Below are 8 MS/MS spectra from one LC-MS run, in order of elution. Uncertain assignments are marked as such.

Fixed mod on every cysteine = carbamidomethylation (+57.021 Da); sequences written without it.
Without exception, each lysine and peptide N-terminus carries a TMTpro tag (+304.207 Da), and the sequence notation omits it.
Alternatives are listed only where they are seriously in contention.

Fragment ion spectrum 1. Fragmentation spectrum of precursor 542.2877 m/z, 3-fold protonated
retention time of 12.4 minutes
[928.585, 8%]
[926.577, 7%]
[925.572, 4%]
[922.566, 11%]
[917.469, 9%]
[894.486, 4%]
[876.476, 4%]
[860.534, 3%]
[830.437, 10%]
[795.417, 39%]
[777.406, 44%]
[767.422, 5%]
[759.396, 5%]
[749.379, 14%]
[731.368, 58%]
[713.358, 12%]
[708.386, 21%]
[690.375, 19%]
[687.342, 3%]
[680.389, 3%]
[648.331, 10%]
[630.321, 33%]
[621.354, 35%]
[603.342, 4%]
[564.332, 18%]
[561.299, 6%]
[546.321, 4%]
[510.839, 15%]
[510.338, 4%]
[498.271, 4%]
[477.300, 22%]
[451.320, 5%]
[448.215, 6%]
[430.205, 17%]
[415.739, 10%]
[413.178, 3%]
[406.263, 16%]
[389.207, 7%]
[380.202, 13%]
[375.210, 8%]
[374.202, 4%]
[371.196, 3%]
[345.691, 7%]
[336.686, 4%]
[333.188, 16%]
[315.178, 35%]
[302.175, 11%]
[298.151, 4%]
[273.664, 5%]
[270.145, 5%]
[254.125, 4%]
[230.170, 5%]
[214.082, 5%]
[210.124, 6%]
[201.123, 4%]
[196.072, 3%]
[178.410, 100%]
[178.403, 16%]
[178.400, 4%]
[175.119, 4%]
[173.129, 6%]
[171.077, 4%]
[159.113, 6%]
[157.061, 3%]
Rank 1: TASGSSVTSLDGT[-18.0106]R, 0.60; alternatively TASGSSVTS[-18.0106]LDGTR, 0.15; alternatively TASGSSVTSLD[-18.0106]GTR, 0.10; alternatively TASGSSVT[-18.0106]SLDGTR, 0.05
The fragments leave the site open.
Species: Homo sapiens
Explained peaks for the leading candidate:
[928.585, 8%] ?
[926.577, 7%] ?
[925.572, 4%] ?
[922.566, 11%] ?
[917.469, 9%] y9
[894.486, 4%] b7
[876.476, 4%] b7-H2O
[860.534, 3%] ?
[830.437, 10%] y8
[795.417, 39%] b6
[777.406, 44%] b6-H2O
[767.422, 5%] a6
[759.396, 5%] ?
[749.379, 14%] ?
[731.368, 58%] y7
[713.358, 12%] y7-H2O
[708.386, 21%] b5
[690.375, 19%] b5-H2O
[687.342, 3%] ?
[680.389, 3%] a5
[648.331, 10%] ?
[630.321, 33%] y6
[621.354, 35%] b4
[603.342, 4%] b4-H2O
[564.332, 18%] b3
[561.299, 6%] ?
[546.321, 4%] b3-H2O
[510.839, 15%] ?
[510.338, 4%] ?
[498.271, 4%] ?
[477.300, 22%] b2
[451.320, 5%] ?
[448.215, 6%] ?
[430.205, 17%] y4
[415.739, 10%] ?
[413.178, 3%] y4-NH3
[406.263, 16%] b1
[389.207, 7%] ?
[380.202, 13%] ?
[375.210, 8%] ?
[374.202, 4%] ?
[371.196, 3%] ?
[345.691, 7%] ?
[336.686, 4%] ?
[333.188, 16%] ?
[315.178, 35%] y3
[302.175, 11%] ?
[298.151, 4%] y3-NH3
[273.664, 5%] ?
[270.145, 5%] ?
[254.125, 4%] ?
[230.170, 5%] ?
[214.082, 5%] ?
[210.124, 6%] ?
[201.123, 4%] VT internal
[196.072, 3%] ?
[178.410, 100%] ?
[178.403, 16%] ?
[178.400, 4%] ?
[175.119, 4%] y1
[173.129, 6%] VT-CO internal
[171.077, 4%] ?
[159.113, 6%] ?
[157.061, 3%] ?

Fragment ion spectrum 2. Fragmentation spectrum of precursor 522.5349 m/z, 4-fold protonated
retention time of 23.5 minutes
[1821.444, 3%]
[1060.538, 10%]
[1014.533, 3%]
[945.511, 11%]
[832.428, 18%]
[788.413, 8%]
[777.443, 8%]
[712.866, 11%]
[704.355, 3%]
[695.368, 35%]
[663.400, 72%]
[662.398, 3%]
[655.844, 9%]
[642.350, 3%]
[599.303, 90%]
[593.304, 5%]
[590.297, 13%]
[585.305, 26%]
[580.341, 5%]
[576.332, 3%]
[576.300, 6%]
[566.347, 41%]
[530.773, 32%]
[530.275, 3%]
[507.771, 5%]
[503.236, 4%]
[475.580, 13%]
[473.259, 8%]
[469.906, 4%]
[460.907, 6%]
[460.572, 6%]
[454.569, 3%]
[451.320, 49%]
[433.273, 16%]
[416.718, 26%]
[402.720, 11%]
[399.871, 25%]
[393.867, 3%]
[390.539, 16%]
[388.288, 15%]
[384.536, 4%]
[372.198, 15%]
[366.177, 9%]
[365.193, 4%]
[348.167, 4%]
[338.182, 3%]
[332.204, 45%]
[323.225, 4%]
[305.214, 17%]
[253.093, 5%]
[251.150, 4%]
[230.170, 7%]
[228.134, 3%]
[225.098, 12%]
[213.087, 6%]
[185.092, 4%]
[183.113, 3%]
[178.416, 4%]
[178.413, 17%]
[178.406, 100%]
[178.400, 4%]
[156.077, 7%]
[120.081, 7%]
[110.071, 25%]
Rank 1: QFDHLN[+0.9840]HLNPDK, 0.99
Modifications: deamidation on N6
Precursor mass error: +0.6 ppm
Intensity explained: 68%
Species: Homo sapiens
Order not shown by the fragments: none
Explained peaks:
[1821.444, 3%] ?
[1060.538, 10%] b6
[1014.533, 3%] ?
[945.511, 11%] b5
[832.428, 18%] b4
[788.413, 8%] ?
[777.443, 8%] y4
[712.866, 11%] b9^2
[704.355, 3%] b9-NH3^2
[695.368, 35%] b3
[663.400, 72%] y3
[662.398, 3%] ?
[655.844, 9%] b8^2
[642.350, 3%] ?
[599.303, 90%] b7^2
[593.304, 5%] ?
[590.297, 13%] b7-H2O^2
[585.305, 26%] ?
[580.341, 5%] b2
[576.332, 3%] ?
[576.300, 6%] ?
[566.347, 41%] y2
[530.773, 32%] b6^2
[530.275, 3%] ?
[507.771, 5%] ?
[503.236, 4%] HLN[+0.9840]H internal
[475.580, 13%] b9^3
[473.259, 8%] b5^2
[469.906, 4%] ?
[460.907, 6%] ?
[460.572, 6%] ?
[454.569, 3%] ?
[451.320, 49%] y1
[433.273, 16%] b1
[416.718, 26%] b4^2
[402.720, 11%] ?
[399.871, 25%] b7^3
[393.867, 3%] ?
[390.539, 16%] ?
[388.288, 15%] ?
[384.536, 4%] ?
[372.198, 15%] ?
[366.177, 9%] DHL internal
[365.193, 4%] HLN internal
[348.167, 4%] ?
[338.182, 3%] ?
[332.204, 45%] y3^2
[323.225, 4%] ?
[305.214, 17%] whole tag
[253.093, 5%] DH internal
[251.150, 4%] HL internal
[230.170, 7%] ?
[228.134, 3%] LN internal
[225.098, 12%] DH-CO internal
[213.087, 6%] PD internal
[185.092, 4%] PD-CO internal
[183.113, 3%] ?
[178.416, 4%] ?
[178.413, 17%] ?
[178.406, 100%] ?
[178.400, 4%] ?
[156.077, 7%] ?
[120.081, 7%] Imm-F
[110.071, 25%] Imm-H

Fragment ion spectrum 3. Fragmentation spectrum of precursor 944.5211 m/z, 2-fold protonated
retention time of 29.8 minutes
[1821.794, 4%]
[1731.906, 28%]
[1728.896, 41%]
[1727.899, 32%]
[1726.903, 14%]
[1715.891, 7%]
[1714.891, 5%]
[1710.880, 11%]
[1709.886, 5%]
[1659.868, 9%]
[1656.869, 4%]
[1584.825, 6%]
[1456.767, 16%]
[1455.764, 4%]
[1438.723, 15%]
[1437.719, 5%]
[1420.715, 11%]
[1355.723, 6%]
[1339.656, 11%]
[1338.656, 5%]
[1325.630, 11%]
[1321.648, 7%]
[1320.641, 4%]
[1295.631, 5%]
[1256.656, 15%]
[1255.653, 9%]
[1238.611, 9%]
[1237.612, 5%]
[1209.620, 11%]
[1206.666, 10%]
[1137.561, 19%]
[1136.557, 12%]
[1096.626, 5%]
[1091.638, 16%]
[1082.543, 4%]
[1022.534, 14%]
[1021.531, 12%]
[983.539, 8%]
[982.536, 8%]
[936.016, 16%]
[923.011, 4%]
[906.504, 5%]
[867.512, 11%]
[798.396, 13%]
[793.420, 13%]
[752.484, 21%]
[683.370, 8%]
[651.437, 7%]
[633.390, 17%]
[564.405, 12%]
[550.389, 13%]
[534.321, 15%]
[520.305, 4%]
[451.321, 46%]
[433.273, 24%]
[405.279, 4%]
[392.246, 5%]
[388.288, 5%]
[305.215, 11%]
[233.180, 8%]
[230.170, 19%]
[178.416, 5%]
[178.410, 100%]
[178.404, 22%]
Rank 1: QTVCLDDTTVK, 0.99
Modifications: only the fixed ones
Precursor mass error: +0.4 ppm
Intensity explained: 35%
Order not shown by the fragments: none
Explained peaks:
[1821.794, 4%] ?
[1731.906, 28%] ?
[1728.896, 41%] ?
[1727.899, 32%] ?
[1726.903, 14%] ?
[1715.891, 7%] ?
[1714.891, 5%] ?
[1710.880, 11%] ?
[1709.886, 5%] ?
[1659.868, 9%] ?
[1656.869, 4%] ?
[1584.825, 6%] ?
[1456.767, 16%] ?
[1455.764, 4%] y10
[1438.723, 15%] ?
[1437.719, 5%] b10
[1420.715, 11%] ?
[1355.723, 6%] ?
[1339.656, 11%] ?
[1338.656, 5%] b9
[1325.630, 11%] ?
[1321.648, 7%] ?
[1320.641, 4%] b9-H2O
[1295.631, 5%] ?
[1256.656, 15%] ?
[1255.653, 9%] y8
[1238.611, 9%] ?
[1237.612, 5%] b8
[1209.620, 11%] ?
[1206.666, 10%] ?
[1137.561, 19%] ?
[1136.557, 12%] b7
[1096.626, 5%] ?
[1091.638, 16%] ?
[1082.543, 4%] ?
[1022.534, 14%] b6 13C
[1021.531, 12%] b6
[983.539, 8%] y6 13C
[982.536, 8%] y6
[936.016, 16%] prec-NH3^2
[923.011, 4%] ?
[906.504, 5%] b5
[867.512, 11%] y5
[798.396, 13%] ?
[793.420, 13%] b4
[752.484, 21%] y4
[683.370, 8%] ?
[651.437, 7%] y3
[633.390, 17%] b3
[564.405, 12%] ?
[550.389, 13%] y2
[534.321, 15%] b2
[520.305, 4%] ?
[451.321, 46%] y1
[433.273, 24%] b1
[405.279, 4%] a1
[392.246, 5%] ?
[388.288, 5%] ?
[305.215, 11%] whole tag
[233.180, 8%] ?
[230.170, 19%] ?
[178.416, 5%] ?
[178.410, 100%] ?
[178.404, 22%] ?

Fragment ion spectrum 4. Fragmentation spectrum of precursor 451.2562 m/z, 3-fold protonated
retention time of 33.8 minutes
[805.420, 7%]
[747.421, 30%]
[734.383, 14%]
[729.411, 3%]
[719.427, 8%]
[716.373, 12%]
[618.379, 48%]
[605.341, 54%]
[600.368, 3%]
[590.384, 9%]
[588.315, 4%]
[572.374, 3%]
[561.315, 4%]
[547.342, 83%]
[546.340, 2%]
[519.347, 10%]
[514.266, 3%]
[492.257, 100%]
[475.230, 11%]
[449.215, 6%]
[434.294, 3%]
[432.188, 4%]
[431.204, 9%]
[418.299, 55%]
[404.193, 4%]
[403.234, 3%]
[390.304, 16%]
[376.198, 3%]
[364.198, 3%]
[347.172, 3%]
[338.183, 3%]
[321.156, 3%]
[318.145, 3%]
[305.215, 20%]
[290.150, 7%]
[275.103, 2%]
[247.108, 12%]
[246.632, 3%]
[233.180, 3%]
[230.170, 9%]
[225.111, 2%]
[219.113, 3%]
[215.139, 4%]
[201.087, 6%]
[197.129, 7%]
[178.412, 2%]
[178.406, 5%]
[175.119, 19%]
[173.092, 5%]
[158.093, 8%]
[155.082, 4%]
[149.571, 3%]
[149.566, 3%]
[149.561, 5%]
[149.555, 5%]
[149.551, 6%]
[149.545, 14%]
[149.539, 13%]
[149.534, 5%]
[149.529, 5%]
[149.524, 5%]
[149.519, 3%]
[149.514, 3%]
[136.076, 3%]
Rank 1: LEAEIAT[-18.0106]YR, 0.90
Modifications: dehydration on T7
Precursor mass error: -0.0 ppm
Intensity explained: 78%
Species: Homo sapiens
Order not shown by the fragments: A6-T7
Explained peaks:
[805.420, 7%] y7
[747.421, 30%] b4
[734.383, 14%] y6
[729.411, 3%] b4-H2O
[719.427, 8%] a4
[716.373, 12%] y6-H2O
[618.379, 48%] b3
[605.341, 54%] y5
[600.368, 3%] b3-H2O
[590.384, 9%] a3
[588.315, 4%] y5-NH3
[572.374, 3%] ?
[561.315, 4%] ?
[547.342, 83%] b2
[546.340, 2%] ?
[519.347, 10%] a2
[514.266, 3%] ?
[492.257, 100%] y4
[475.230, 11%] y4-NH3
[449.215, 6%] ?
[434.294, 3%] ?
[432.188, 4%] ?
[431.204, 9%] ?
[418.299, 55%] b1
[404.193, 4%] y3-NH3
[403.234, 3%] ?
[390.304, 16%] a1
[376.198, 3%] ?
[364.198, 3%] ?
[347.172, 3%] ?
[338.183, 3%] y2
[321.156, 3%] y2-NH3
[318.145, 3%] AT[-18.0106]Y internal
[305.215, 20%] whole tag
[290.150, 7%] ?
[275.103, 2%] ?
[247.108, 12%] T[-18.0106]Y internal
[246.632, 3%] y4^2
[233.180, 3%] ?
[230.170, 9%] ?
[225.111, 2%] ?
[219.113, 3%] T[-18.0106]Y-CO internal
[215.139, 4%] ?
[201.087, 6%] EA internal
[197.129, 7%] ?
[178.412, 2%] ?
[178.406, 5%] ?
[175.119, 19%] y1
[173.092, 5%] EA-CO internal
[158.093, 8%] y1-NH3
[155.082, 4%] AT[-18.0106] internal
[149.571, 3%] ?
[149.566, 3%] ?
[149.561, 5%] ?
[149.555, 5%] ?
[149.551, 6%] ?
[149.545, 14%] ?
[149.539, 13%] ?
[149.534, 5%] ?
[149.529, 5%] ?
[149.524, 5%] ?
[149.519, 3%] ?
[149.514, 3%] ?
[136.076, 3%] Imm-Y

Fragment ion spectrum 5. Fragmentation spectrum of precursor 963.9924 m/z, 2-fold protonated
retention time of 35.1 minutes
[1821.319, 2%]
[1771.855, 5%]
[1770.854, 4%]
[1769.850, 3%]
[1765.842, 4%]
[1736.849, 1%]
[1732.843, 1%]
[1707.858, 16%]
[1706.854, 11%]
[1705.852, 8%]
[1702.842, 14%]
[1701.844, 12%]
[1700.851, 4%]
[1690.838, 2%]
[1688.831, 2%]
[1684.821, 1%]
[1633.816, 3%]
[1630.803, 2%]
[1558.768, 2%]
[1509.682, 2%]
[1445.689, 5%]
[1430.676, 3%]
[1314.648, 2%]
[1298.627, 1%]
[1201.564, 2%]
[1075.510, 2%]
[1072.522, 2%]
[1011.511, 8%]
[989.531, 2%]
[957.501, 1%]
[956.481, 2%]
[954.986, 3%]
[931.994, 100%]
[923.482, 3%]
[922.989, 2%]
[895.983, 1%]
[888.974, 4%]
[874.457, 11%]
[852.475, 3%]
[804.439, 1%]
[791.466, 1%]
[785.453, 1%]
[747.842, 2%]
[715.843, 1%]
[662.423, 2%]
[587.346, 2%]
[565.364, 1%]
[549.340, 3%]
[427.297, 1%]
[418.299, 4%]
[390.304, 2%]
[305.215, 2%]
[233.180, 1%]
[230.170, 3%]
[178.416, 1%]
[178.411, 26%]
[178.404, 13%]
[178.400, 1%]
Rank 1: LMIEM[+15.9949]DGTENK with a sodium ion in place of a proton (+21.982 Da); the site is not settled, 0.40
Explained peaks:
[1821.319, 2%] ?
[1771.855, 5%] ?
[1770.854, 4%] ?
[1769.850, 3%] ?
[1765.842, 4%] ?
[1736.849, 1%] ?
[1732.843, 1%] ?
[1707.858, 16%] ?
[1706.854, 11%] ?
[1705.852, 8%] ?
[1702.842, 14%] ?
[1701.844, 12%] ?
[1700.851, 4%] ?
[1690.838, 2%] ?
[1688.831, 2%] ?
[1684.821, 1%] ?
[1633.816, 3%] ?
[1630.803, 2%] ?
[1558.768, 2%] ?
[1509.682, 2%] y10
[1445.689, 5%] y10-CH4SO
[1430.676, 3%] ?
[1314.648, 2%] y9-CH4SO
[1298.627, 1%] b9-CH4SO
[1201.564, 2%] y8-CH4SO
[1075.510, 2%] ?
[1072.522, 2%] y7-CH4SO
[1011.511, 8%] ?
[989.531, 2%] b6-CH4SO
[957.501, 1%] ?
[956.481, 2%] ?
[954.986, 3%] prec-H2O^2
[931.994, 100%] prec-CH4SO^2
[923.482, 3%] ?
[922.989, 2%] ?
[895.983, 1%] ?
[888.974, 4%] ?
[874.457, 11%] y5
[852.475, 3%] ?
[804.439, 1%] ?
[791.466, 1%] b4
[785.453, 1%] ?
[747.842, 2%] ?
[715.843, 1%] ?
[662.423, 2%] b3
[587.346, 2%] ?
[565.364, 1%] y2
[549.340, 3%] b2
[427.297, 1%] ?
[418.299, 4%] b1
[390.304, 2%] a1
[305.215, 2%] whole tag
[233.180, 1%] ?
[230.170, 3%] ?
[178.416, 1%] ?
[178.411, 26%] ?
[178.404, 13%] ?
[178.400, 1%] ?

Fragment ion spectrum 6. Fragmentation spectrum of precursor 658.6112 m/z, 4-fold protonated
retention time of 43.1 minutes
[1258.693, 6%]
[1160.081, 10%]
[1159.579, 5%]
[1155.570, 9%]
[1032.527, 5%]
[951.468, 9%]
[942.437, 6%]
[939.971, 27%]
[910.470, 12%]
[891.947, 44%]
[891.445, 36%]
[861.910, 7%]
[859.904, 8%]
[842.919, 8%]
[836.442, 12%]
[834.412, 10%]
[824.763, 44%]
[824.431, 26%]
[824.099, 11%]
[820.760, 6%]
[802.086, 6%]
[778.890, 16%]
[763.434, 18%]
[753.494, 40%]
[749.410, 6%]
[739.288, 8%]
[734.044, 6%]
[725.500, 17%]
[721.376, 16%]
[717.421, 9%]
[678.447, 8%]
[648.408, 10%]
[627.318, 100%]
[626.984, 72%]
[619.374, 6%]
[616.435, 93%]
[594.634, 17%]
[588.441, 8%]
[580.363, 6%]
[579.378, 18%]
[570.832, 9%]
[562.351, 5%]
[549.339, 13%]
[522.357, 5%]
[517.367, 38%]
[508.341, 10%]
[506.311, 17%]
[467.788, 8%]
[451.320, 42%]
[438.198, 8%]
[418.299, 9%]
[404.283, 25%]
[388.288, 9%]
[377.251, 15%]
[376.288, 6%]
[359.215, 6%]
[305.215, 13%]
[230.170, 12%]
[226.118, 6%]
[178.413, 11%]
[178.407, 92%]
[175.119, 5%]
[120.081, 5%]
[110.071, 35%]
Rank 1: VLVHPPQDGEDEPTLVQK with a sodium ion in place of a proton (+21.982 Da) (unlocalised), 0.90
Species: Homo sapiens
Explained peaks:
[1258.693, 6%] ?
[1160.081, 10%] ?
[1159.579, 5%] ?
[1155.570, 9%] ?
[1032.527, 5%] ?
[951.468, 9%] ?
[942.437, 6%] ?
[939.971, 27%] y14^2
[910.470, 12%] ?
[891.947, 44%] y13^2 13C
[891.445, 36%] y13^2
[861.910, 7%] b13-NH3^2
[859.904, 8%] ?
[842.919, 8%] y12^2
[836.442, 12%] ?
[834.412, 10%] y12-NH3^2
[824.763, 44%] ?
[824.431, 26%] ?
[824.099, 11%] ?
[820.760, 6%] ?
[802.086, 6%] ?
[778.890, 16%] y11^2
[763.434, 18%] ?
[753.494, 40%] b4
[749.410, 6%] ?
[739.288, 8%] ?
[734.044, 6%] ?
[725.500, 17%] a4
[721.376, 16%] y10^2
[717.421, 9%] ?
[678.447, 8%] y3
[648.408, 10%] ?
[627.318, 100%] ?
[626.984, 72%] ?
[619.374, 6%] ?
[616.435, 93%] b3
[594.634, 17%] ?
[588.441, 8%] a3
[580.363, 6%] ?
[579.378, 18%] y2
[570.832, 9%] y7^2
[562.351, 5%] y2-NH3
[549.339, 13%] ?
[522.357, 5%] ?
[517.367, 38%] b2
[508.341, 10%] ?
[506.311, 17%] ?
[467.788, 8%] ?
[451.320, 42%] y1
[438.198, 8%] PPQD internal
[418.299, 9%] ?
[404.283, 25%] b1
[388.288, 9%] ?
[377.251, 15%] b4^2
[376.288, 6%] a1
[359.215, 6%] ?
[305.215, 13%] whole tag
[230.170, 12%] ?
[226.118, 6%] ?
[178.413, 11%] ?
[178.407, 92%] ?
[175.119, 5%] ?
[120.081, 5%] ?
[110.071, 35%] Imm-H

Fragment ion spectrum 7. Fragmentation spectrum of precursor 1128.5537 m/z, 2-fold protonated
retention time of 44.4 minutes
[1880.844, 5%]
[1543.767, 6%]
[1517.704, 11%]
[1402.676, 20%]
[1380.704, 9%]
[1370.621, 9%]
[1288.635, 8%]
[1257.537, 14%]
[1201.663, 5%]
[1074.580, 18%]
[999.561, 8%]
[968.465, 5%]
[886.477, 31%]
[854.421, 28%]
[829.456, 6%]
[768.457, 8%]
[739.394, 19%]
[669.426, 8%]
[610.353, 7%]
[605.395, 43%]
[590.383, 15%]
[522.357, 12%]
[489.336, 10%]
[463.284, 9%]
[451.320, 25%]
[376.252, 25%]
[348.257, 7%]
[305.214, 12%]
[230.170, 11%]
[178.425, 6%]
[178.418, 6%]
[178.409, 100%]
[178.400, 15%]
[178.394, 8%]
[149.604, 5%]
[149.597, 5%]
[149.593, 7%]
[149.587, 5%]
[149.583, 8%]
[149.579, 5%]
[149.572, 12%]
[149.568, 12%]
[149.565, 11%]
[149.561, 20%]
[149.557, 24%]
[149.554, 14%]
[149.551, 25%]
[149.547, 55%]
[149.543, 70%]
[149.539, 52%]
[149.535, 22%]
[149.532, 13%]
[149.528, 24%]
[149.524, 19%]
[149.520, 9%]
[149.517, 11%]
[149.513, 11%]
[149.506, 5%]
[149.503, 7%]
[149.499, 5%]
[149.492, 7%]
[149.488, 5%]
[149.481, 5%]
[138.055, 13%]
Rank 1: ASFEN[+0.9840]NCEIGCFAK, 0.99
Modifications: deamidation on N5
Precursor mass error: +3.6 ppm
Intensity explained: 26%
Species: Homo sapiens
Order not shown by the fragments: C7-E8
Explained peaks:
[1880.844, 5%] y13
[1543.767, 6%] ?
[1517.704, 11%] y10
[1402.676, 20%] y9
[1380.704, 9%] ?
[1370.621, 9%] b9
[1288.635, 8%] y8
[1257.537, 14%] b8
[1201.663, 5%] ?
[1074.580, 18%] ?
[999.561, 8%] y6
[968.465, 5%] b6
[886.477, 31%] y5
[854.421, 28%] b5
[829.456, 6%] y4
[768.457, 8%] ?
[739.394, 19%] b4
[669.426, 8%] y3
[610.353, 7%] b3
[605.395, 43%] ?
[590.383, 15%] ?
[522.357, 12%] y2
[489.336, 10%] ?
[463.284, 9%] b2
[451.320, 25%] y1
[376.252, 25%] b1
[348.257, 7%] a1
[305.214, 12%] whole tag
[230.170, 11%] ?
[178.425, 6%] ?
[178.418, 6%] ?
[178.409, 100%] ?
[178.400, 15%] ?
[178.394, 8%] ?
[149.604, 5%] ?
[149.597, 5%] ?
[149.593, 7%] ?
[149.587, 5%] ?
[149.583, 8%] ?
[149.579, 5%] ?
[149.572, 12%] ?
[149.568, 12%] ?
[149.565, 11%] ?
[149.561, 20%] ?
[149.557, 24%] ?
[149.554, 14%] ?
[149.551, 25%] ?
[149.547, 55%] ?
[149.543, 70%] ?
[149.539, 52%] ?
[149.535, 22%] ?
[149.532, 13%] ?
[149.528, 24%] ?
[149.524, 19%] ?
[149.520, 9%] ?
[149.517, 11%] ?
[149.513, 11%] ?
[149.506, 5%] ?
[149.503, 7%] ?
[149.499, 5%] ?
[149.492, 7%] ?
[149.488, 5%] ?
[149.481, 5%] ?
[138.055, 13%] ?

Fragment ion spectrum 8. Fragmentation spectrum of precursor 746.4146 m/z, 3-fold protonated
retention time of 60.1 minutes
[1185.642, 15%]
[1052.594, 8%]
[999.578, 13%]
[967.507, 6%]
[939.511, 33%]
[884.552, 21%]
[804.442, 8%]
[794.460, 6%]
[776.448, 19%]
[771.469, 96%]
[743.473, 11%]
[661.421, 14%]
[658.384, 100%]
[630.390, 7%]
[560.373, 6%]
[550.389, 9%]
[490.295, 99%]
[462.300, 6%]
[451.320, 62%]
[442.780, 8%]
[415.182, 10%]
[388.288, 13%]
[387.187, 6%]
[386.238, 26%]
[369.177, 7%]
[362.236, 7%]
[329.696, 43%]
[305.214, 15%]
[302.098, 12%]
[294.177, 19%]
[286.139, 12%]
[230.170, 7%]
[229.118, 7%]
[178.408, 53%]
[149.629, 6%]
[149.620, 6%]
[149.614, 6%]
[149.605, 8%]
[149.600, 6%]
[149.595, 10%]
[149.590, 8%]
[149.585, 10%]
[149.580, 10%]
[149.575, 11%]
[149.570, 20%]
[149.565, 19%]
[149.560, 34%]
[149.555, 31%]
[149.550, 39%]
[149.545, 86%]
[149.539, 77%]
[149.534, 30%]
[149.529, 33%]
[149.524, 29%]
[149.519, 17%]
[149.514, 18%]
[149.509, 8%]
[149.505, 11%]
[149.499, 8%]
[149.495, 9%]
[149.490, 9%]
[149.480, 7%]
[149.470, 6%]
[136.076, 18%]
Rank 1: GQPAIIDGELYN[-17.0265]EVK, 0.75
Explained peaks:
[1185.642, 15%] b9
[1052.594, 8%] y6
[999.578, 13%] b7
[967.507, 6%] ?
[939.511, 33%] y5
[884.552, 21%] b6
[804.442, 8%] ?
[794.460, 6%] ?
[776.448, 19%] y4
[771.469, 96%] b5
[743.473, 11%] a5
[661.421, 14%] y3-H2O
[658.384, 100%] b4
[630.390, 7%] a4
[560.373, 6%] ?
[550.389, 9%] y2
[490.295, 99%] b2
[462.300, 6%] a2
[451.320, 62%] y1
[442.780, 8%] ?
[415.182, 10%] IDGE internal
[388.288, 13%] ?
[387.187, 6%] ?
[386.238, 26%] ?
[369.177, 7%] ?
[362.236, 7%] b1
[329.696, 43%] ?
[305.214, 15%] whole tag
[302.098, 12%] DGE internal
[294.177, 19%] ?
[286.139, 12%] IDG internal
[230.170, 7%] ?
[229.118, 7%] ?
[178.408, 53%] ?
[149.629, 6%] ?
[149.620, 6%] ?
[149.614, 6%] ?
[149.605, 8%] ?
[149.600, 6%] ?
[149.595, 10%] ?
[149.590, 8%] ?
[149.585, 10%] ?
[149.580, 10%] ?
[149.575, 11%] ?
[149.570, 20%] ?
[149.565, 19%] ?
[149.560, 34%] ?
[149.555, 31%] ?
[149.550, 39%] ?
[149.545, 86%] ?
[149.539, 77%] ?
[149.534, 30%] ?
[149.529, 33%] ?
[149.524, 29%] ?
[149.519, 17%] ?
[149.514, 18%] ?
[149.509, 8%] ?
[149.505, 11%] ?
[149.499, 8%] ?
[149.495, 9%] ?
[149.490, 9%] ?
[149.480, 7%] ?
[149.470, 6%] ?
[136.076, 18%] Imm-Y

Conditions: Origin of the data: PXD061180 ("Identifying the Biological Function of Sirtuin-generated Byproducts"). Organism: Homo sapiens. Sample conditions: strain: HCT116; material: cell lysate; extract: soluble fraction after 48-58 °C heat gradient; multiplexed treatments: water control, O-acetyl-ADP-ribose, ADP-ribose, nicotinamide, NAD, AMP (1 mM each). Proteolysis was carried out with trypsin. Fragmentation was carried out by HCD, with Orbitrap Fusion Lumos as the instrument.